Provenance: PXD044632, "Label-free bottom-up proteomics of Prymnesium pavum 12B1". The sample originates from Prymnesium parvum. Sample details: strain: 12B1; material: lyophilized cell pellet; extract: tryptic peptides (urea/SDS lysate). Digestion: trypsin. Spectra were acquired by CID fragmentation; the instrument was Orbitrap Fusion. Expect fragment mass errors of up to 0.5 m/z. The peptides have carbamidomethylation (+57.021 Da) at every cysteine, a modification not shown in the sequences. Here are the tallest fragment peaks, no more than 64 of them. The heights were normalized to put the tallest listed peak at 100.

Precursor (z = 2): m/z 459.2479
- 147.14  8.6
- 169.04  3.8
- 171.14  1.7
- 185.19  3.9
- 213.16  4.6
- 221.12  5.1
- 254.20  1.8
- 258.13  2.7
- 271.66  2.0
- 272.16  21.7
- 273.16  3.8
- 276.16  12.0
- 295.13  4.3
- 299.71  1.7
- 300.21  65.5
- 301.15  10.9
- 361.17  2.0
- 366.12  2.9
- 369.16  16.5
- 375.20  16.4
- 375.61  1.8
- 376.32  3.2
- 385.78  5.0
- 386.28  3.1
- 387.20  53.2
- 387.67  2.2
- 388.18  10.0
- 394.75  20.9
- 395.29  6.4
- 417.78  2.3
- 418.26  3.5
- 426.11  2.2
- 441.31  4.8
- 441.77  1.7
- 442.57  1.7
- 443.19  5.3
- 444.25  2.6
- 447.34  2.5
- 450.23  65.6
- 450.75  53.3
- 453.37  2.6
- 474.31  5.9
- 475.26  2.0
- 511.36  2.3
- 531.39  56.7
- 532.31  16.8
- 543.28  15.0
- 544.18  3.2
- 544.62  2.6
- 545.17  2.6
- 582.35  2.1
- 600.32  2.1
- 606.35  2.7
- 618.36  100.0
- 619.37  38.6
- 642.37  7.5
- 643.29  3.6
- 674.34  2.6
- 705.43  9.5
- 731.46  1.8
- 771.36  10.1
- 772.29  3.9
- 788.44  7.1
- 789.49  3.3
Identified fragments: y1 = 147.14; y2 = 276.16; y3 = 375.20; y4 = 474.31; y5 = 531.39; y6 = 618.36; y8 = 788.44; y8²⁺ = 394.75; b3 = 300.21; b4 = 387.20; b5 = 444.25; b6 = 543.28; b7 = 642.37; b8 = 771.36; y2-H2O = 258.13; y6-H2O = 600.32; b2-H2O = 169.04; b4-H2O = 369.16; a3 = 272.16; precursor-H2O²⁺ = 450.23; y4 iso1 = 475.26; y5 iso1 = 532.31; b6 iso1 = 544.18; y6 iso1 = 619.37; b7 iso1 = 643.29; b8 iso1 = 772.29; y8 iso1 = 789.49
Proposed sequence: [Acetyl]-SGLSGVVEK
Probability: 99%
Modifications: acetylation on the N-terminus
Elemental formula: C39H68N10O15
Monoisotopic mass: 916.4866 Da
Intensity explained: 76%
Bonds covered: 7 of 8
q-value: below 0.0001
From protein: sphingolipid C(9)-methyltransferase (AB1Y20_010537, A0AB34IQ06)